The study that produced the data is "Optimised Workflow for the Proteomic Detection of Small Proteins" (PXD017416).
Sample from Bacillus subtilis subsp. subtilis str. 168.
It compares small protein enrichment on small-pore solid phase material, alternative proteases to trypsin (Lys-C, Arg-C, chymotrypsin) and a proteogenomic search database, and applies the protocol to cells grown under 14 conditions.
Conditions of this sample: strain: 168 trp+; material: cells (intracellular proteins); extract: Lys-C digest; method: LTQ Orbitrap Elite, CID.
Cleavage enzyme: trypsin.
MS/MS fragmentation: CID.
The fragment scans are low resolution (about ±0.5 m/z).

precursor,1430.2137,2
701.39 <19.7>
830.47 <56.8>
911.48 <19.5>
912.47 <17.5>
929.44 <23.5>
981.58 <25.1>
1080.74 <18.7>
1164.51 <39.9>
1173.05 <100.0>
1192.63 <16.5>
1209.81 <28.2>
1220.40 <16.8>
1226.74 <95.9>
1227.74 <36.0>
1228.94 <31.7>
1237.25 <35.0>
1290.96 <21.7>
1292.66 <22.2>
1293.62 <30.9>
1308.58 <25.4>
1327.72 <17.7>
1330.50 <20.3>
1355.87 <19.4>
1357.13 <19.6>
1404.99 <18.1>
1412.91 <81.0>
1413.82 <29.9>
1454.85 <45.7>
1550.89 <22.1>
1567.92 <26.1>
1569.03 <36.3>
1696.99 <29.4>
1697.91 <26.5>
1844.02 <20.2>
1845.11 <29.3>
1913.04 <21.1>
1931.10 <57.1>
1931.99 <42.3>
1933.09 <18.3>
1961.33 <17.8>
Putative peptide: SLE(cam)EGQEVSFEIVEGNRGPQASNVVK
Posterior probability: 35%
Runners-up: (cam)-SLEEGQEVSFEIVEGNRGPQASNVVK [30%]
Measured neutral mass: 2858.413 Da
Matched peaks, assuming the first:
m/z 701.39: b(6)
m/z 830.47: b(7)
m/z 911.48: b(8)-H2O
m/z 929.44: b(8)
m/z 1173.05: y(22)++
m/z 1209.81: y(12)-NH3
m/z 1226.74: y(12)
m/z 1227.74: y(12) M+1
m/z 1237.25: y(23)++
m/z 1292.66: b(11)
m/z 1330.50: y(24)++
m/z 1355.87: y(13)
m/z 1454.85: y(14)
m/z 1550.89: y(15)-NH3
m/z 1567.92: y(15)
m/z 1696.99: y(16)
m/z 1697.91: y(16) M+1
m/z 1844.02: y(17)
m/z 1913.04: y(18)-H2O
m/z 1931.10: y(18)
m/z 1931.99: y(18) M+1